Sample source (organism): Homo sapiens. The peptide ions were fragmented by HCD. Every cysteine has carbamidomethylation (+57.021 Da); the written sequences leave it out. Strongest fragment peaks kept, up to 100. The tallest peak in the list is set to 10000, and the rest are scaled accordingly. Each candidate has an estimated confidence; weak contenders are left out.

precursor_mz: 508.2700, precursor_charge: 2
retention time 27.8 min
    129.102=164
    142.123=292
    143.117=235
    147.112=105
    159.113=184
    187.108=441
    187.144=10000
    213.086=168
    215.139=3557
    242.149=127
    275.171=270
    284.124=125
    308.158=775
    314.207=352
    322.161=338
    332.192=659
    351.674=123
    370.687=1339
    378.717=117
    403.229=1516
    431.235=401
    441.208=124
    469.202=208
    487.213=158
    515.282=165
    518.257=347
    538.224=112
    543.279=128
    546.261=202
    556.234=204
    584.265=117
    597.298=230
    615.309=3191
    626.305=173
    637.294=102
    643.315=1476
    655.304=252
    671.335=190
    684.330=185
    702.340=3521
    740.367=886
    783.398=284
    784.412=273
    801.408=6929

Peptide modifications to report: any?
No.

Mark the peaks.
* 147.11 = y1 +K
* 275.17 = y3 +GA
* 332.19 = y4 +G
* 403.23 = y5 +A
* 518.26 = y6 +D
* 615.31 = y7 +P
* 308.16 = y7++
* 702.34 = y8 +S
* 351.67 = y8++
* 801.41 = y9 +V
* 215.14 = b2 +TI
* 314.21 = b3 +V
* 129.10 = y1-H2O
* 597.30 = y7-H2O
* 684.33 = y8-H2O
* 783.40 = y9-H2O
* 187.14 = a2
* 159.11 = internal VS-CO
* 187.11 = internal VS
* 213.09 = internal PD
* 284.12 = internal PDA
* 469.20 = internal PDAGGA

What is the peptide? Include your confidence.
TIVSPDAGGAK [high, 90%]

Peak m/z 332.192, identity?
m/z 332.192 is labelled y4, which refers to the last 4 residues (GGAK), charge 1+.

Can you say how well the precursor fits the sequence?
The mass error is -9.0 ppm, as the calculated m/z is 508.2746.

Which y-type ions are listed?
y1, y3, y4, y5, y6, y7, y8 and y9.